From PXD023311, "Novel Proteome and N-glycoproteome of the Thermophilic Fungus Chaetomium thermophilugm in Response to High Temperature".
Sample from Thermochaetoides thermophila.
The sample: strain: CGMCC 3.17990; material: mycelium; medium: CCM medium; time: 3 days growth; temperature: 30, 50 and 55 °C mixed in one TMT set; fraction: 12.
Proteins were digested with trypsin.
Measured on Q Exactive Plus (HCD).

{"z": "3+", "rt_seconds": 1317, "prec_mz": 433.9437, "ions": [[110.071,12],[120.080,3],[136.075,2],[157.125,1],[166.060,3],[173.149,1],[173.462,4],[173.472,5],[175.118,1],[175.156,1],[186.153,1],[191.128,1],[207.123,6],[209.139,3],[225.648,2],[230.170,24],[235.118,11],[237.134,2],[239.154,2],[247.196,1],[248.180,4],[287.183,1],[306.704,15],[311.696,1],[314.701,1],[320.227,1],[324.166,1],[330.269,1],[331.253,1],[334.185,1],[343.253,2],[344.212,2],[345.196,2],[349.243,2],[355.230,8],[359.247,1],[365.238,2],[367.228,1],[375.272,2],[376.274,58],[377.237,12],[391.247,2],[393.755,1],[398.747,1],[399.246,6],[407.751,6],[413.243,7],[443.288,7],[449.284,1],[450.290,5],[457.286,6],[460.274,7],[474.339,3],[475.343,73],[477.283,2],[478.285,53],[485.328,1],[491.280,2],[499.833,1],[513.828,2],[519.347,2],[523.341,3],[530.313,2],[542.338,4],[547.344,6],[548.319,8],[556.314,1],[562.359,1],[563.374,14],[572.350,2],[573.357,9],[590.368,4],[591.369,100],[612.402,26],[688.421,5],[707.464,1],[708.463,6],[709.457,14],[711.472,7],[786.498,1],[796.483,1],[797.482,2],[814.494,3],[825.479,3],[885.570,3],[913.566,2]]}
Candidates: {"(+229.16)-FTLPHVK(+229.16)": "99%"}
PTMs: a TMT 6/10/11-plex tag on the N-terminus and a TMT 6/10/11-plex tag on K7
Error: -1.8 ppm
Bond coverage: 6 of 6
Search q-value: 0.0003
Protein match: Uncharacterized protein (CTHT_0069900, G0SHG1)
Position in protein: 112-118
Organism: Chaetomium thermophilum
Neutral mass: 1298.809 Da
Annotation: y1 at 376.274; y2 at 475.343; y3 at 612.402; y3^2 at 306.704; y4 at 709.457; y4^2 at 355.230; b1 at 377.237; b2 at 478.285; b3 at 591.369; b4 at 688.421; b5 at 825.479; b5^2 at 413.243; y1-NH3 at 359.247; b2-H2O at 460.274; b3-H2O at 573.357; a1 at 349.243; a2 at 450.290; a3 at 563.374; a5 at 797.482; int(PH-CO) at 207.123; int(HV-CO) at 209.139; int(PH) at 235.118; int(HV) at 237.134; int(PHV) at 334.185; imm(H) at 110.071; imm(F) at 120.080; tag ion at 230.170